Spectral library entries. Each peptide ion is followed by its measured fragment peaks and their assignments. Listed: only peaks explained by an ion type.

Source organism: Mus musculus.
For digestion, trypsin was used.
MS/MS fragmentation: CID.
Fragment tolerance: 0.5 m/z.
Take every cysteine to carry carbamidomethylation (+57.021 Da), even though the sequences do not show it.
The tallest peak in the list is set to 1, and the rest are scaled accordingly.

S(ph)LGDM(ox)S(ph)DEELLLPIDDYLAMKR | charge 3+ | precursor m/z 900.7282
[611.62, 0.091] "y(10) 2+"
[668.13, 0.067] "y(11) 2+"
[788.90, 0.020] "b(13) 2+"
[807.70, 0.087] "y(20) 3+"
[836.35, 0.083] "b(14)-H2O 2+ or y(14)-H2O 2+"
[868.54, 1.000] "precursor-H3PO4 3+"
[1051.02, 0.026] "y(17) 2+"
[1075.80, 0.029] "y(18)-H3PO4 2+"
[1182.24, 0.025] "y(19) 2+"
[1210.84, 0.059] "y(20) 2+"
[1268.52, 0.016] "b(11)-H3PO4"
[1381.60, 0.015] "b(12)-H3PO4"
Estimated probability: 0.98